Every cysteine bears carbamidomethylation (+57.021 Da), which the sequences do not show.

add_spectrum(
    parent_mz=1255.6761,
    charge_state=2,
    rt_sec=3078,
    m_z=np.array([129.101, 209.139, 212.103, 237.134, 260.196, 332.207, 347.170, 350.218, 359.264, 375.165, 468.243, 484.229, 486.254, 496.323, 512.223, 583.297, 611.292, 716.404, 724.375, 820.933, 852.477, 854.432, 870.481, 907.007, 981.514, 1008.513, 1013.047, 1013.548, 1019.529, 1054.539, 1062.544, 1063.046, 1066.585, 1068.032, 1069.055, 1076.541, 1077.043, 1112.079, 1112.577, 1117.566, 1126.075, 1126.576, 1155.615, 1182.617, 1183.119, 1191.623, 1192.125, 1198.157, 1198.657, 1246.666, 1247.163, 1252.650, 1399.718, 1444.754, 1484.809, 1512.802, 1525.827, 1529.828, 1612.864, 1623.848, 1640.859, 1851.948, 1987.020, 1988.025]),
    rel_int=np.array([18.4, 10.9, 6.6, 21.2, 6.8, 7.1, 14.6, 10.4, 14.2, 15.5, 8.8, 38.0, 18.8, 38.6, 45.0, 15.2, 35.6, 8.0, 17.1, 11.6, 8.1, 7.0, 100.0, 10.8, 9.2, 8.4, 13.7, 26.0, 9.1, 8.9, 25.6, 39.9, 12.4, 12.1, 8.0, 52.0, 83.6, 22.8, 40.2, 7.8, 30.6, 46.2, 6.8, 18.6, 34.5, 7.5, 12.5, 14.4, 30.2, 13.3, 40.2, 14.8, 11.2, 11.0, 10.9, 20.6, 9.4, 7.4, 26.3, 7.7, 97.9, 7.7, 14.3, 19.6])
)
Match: DLKEPDRIVGEFLQPGGYHVLK
Confidence in the match: 0.99
Other contenders: none in contention
PTMs: none | Elemental formula: C115H180N30O33 | Calculated monoisotopic mass: 2509.3329 Da | Error: +1.9 ppm | Matched intensity: 75% | Bonds covered: 15 of 21 | Protein match: Squalene monooxygenase (SQLE, Q14534) | Taxon: Homo sapiens | Observed mass: 2509.338 Da | Order taken from the database: L2-E4, P5-D6, I8-V9, G10-E11, P15-G16
Ions assigned: y8 at 870.48 | b14 at 1640.86 | b19++ M+1 at 1077.04 | b19++ at 1076.54 | b20++ M+1 at 1126.58 | internal PGGYH at 512.22 | p-NH3++ at 1247.16 | y4 at 496.32 | internal PGGYHV at 611.29 | b21++ M+1 at 1183.12 | b20++ at 1126.08 | y21++ M+1 at 1198.66 | a14 at 1612.86 | y18++ M+1 at 1013.55 | internal HV at 237.13 | b13 at 1512.80 | b4 at 486.25 | b21++ at 1182.62 | y1-H2O at 129.10 | internal PGGY at 375.17 | b11 at 1252.65 | y21++ at 1198.16 | y3 at 359.26 | y18++ at 1013.05 | p-H2O++ at 1246.67 | b9 at 1066.59 | b19-NH3++ at 1068.03 | b14++ at 820.93 | b12 at 1399.72 | y13 at 1444.75 | a13 at 1484.81 | internal HV-CO at 209.14 | y16++ at 907.01 | internal HVL at 350.22 | y9-NH3 at 981.51 | b4-H2O at 468.24 | y19-NH3++ at 1069.06 | y6 at 716.40 | b20-NH3++ at 1117.57 | b17 at 1851.95 | b7 at 854.43 | y2 at 260.20 | internal PGG at 212.10

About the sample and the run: Derived from Homo sapiens. The digesting enzyme was trypsin. Fragmentation technique: HCD.